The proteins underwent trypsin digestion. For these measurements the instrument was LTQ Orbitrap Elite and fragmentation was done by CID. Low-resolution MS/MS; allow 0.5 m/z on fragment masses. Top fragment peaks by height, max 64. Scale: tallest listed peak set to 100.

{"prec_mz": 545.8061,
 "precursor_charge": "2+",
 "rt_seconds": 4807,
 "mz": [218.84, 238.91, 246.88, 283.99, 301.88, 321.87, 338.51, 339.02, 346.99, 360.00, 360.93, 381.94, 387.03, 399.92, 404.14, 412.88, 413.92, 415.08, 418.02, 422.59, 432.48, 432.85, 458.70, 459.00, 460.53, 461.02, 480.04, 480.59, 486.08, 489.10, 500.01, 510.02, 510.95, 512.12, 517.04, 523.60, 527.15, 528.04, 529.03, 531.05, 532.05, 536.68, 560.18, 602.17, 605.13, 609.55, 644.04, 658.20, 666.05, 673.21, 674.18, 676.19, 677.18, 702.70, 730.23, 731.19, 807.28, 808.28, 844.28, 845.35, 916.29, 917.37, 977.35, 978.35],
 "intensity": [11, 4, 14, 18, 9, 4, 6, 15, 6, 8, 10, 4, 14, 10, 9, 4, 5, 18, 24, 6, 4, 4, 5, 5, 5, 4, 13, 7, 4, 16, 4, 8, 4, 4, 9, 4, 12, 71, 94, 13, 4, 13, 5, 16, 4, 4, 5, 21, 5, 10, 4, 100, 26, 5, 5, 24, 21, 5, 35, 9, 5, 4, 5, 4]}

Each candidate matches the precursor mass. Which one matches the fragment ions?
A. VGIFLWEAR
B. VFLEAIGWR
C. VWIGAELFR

Best fit: B

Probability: 99%
Labelled peaks:
| m/z | ion |
|---|---|
| 218.84 | a2 |
| 246.88 | b2 |
| 360.00 | b3 |
| 360.93 | y2 |
| 418.02 | y3 |
| 422.59 | y7++ |
| 489.10 | b4 |
| 531.05 | y4 |
| 532.05 | y4 iso1 |
| 536.68 | precursor-H2O++ |
| 560.18 | b5 |
| 602.17 | y5 |
| 673.21 | b6 |
| 674.18 | b6 iso1 |
| 730.23 | b7 |
| 731.19 | y6 |
| 844.28 | y7 |
| 845.35 | y7 iso1 |
| 916.29 | b8 |